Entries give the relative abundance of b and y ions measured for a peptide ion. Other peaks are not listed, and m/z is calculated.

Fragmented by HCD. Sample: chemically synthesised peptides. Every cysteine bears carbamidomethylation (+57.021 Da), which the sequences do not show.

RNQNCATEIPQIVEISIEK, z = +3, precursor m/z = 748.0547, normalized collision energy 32
* 147.113=8 [y1]
* 257.130=2 [b4^2]
* 271.151=1 [b2]
* 276.155=5 [y2]
* 337.145=7 [b5^2]
* 372.664=2 [b6^2]
* 389.239=3 [y3]
* 399.210=2 [b3]
* 423.188=5 [b7^2]
* 476.271=12 [y4]
* 487.709=3 [b8^2]
* 513.253=4 [b4]
* 578.335=29 [y10^2]
* 589.356=10 [y5]
* 656.807=1 [b11^2]
* 673.283=5 [b5]
* 718.398=12 [y6]
* 744.321=13 [b6]
* 817.467=25 [y7]
* 845.368=9 [b7]
* 930.551=22 [y8]
* 974.411=100 [b8]
* 1058.609=8 [y9]
* 1087.495=40 [b9]
* 1155.662=50 [y10]
* 1268.746=2 [y11]
* 1312.606=2 [b11]

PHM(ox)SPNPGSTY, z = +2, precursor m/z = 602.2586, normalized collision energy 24
* 182.081=12 [y1]
* 283.129=52 [y2]
* 370.161=8 [y3]
* 417.682=16 [b8^2]
* 461.198=16 [b9^2]
* 469.186=12 [b4]
* 511.722=20 [b10^2]
* 524.235=96 [y5]
* 680.282=100 [b6]
* 735.331=4 [y7]
* 834.356=24 [b8]
* 921.388=44 [b9]
* 1022.436=8 [b10]

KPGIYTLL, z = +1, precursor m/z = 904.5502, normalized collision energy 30
* 226.155=35 [b2]
* 245.186=11 [y2]
* 283.176=14 [b3]
* 396.261=77 [b4]
* 509.297=8 [y4]
* 559.324=64 [b5]
* 660.372=60 [b6]
* 773.456=100 [b7]
* 776.455=53 [y7]

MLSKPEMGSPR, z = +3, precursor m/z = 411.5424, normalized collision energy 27
* 175.119=2 [y1]
* 245.132=5 [b2]
* 272.172=3 [y2]
* 359.204=2 [y3]
* 387.184=37 [y7^2]
* 416.225=15 [y4]
* 451.232=14 [y8^2]
* 494.748=26 [y9^2]
* 547.266=17 [y5]
* 551.290=38 [y10^2]
* 676.308=6 [y6]
* 686.354=2 [b6]
* 773.361=100 [y7]
* 901.456=2 [y8]

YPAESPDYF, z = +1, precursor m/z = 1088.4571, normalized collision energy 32
* 166.086=4 [y1]
* 261.123=70 [b2]
* 329.150=61 [y2]
* 332.160=49 [b3]
* 444.177=7 [y3]
* 461.203=57 [b4]
* 541.229=100 [y4]
* 548.235=55 [b5]
* 628.261=29 [y5]
* 760.315=37 [b7]
* 923.378=5 [b8]
* 925.394=21 [y8]

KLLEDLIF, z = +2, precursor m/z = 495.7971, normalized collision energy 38
* 166.086=100 [y1]
* 242.186=7 [b2]
* 279.170=4 [y2]
* 355.270=13 [b3]
* 484.313=11 [b4]
* 599.340=41 [b5]
* 712.424=27 [b6]
* 825.508=2 [b7]